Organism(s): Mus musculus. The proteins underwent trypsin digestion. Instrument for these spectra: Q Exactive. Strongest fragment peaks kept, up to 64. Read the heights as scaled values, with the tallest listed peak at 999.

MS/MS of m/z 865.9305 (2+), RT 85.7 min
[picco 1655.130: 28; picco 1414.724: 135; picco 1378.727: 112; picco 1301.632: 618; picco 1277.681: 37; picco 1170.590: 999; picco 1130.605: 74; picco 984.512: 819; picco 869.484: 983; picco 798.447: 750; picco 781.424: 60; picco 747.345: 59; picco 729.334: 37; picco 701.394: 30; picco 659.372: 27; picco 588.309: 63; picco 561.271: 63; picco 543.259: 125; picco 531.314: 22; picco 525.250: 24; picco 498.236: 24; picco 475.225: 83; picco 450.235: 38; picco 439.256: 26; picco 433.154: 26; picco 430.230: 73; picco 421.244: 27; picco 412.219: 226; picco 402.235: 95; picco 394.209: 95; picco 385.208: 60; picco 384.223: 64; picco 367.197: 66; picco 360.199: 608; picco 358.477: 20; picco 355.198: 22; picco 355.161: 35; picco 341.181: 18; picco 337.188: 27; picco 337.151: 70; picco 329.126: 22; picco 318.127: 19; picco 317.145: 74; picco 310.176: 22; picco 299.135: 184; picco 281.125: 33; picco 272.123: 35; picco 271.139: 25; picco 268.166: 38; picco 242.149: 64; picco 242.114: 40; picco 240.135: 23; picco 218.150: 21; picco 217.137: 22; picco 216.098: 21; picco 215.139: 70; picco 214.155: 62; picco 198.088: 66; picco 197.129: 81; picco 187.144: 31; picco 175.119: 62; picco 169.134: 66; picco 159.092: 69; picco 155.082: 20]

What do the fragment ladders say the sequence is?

Precursor (2+) at m/z 865.9305: neutral mass 1729.846 Da.

y series | from C-terminus | start H2O + H+ (19.018):
y1 175.119: +156.101 = R
y 360.199: +185.080 = a gap, perhaps A + N, or G + Q
y 475.225: +115.026 = D
y 588.309: +113.084 = L/I
y 701.394: +113.085 = L/I
y 798.447: +97.053 = P
y 869.484: +71.037 = A
y 984.512: +115.028 = D
y 1170.590: +186.078 = W
y 1301.632: +131.042 = M
y 1414.724: +113.092 = L/I
The last y ion falls 316.13 short of MH+, which corresponds to a gap, perhaps C(+57.02) + R

b-ion ladder, read starting at the N-terminus, from a single proton (1.007):
b 216.098: +215.091 = a gap, perhaps N + T, or Q + S
b 317.145: +101.047 = T
b 430.230: +113.085 = L/I
b 561.271: +131.041 = M
b 747.345: +186.074 = W

Together the steps give (215.091 Da)TLMWDAPLLD(185.080 Da)R, with each open stretch written as its mass. L is written for L/I.

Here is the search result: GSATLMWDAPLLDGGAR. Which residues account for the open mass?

GSA weighs 215.091, for the gap of 215.091.
GGA weighs 185.080, for the gap of 185.080.
Its calculated mass is 1729.846 Da, and the precursor gives 1729.846.

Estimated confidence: secure, 99%
Matched peaks: 175.12 y1; 360.20 y4; 475.23 y5; 588.31 y6; 701.39 y7; 798.45 y8; 869.48 y9; 984.51 y10; 1170.59 y11; 1301.63 y12; 1414.72 y13; 216.10 b3; 317.15 b4; 430.23 b5; 561.27 b6; 747.35 b7; 781.42 y8-NH3; 198.09 b3-H2O; 299.14 b4-H2O; 412.22 b5-H2O; 543.26 b6-H2O; 729.33 b7-H2O; 402.24 a5; 187.14 internal TL-CO; 197.13 internal TL-H2O; 215.14 internal TL; 318.13 internal MW; 433.15 internal MWD; 439.26 internal PLLD; 159.09 imm W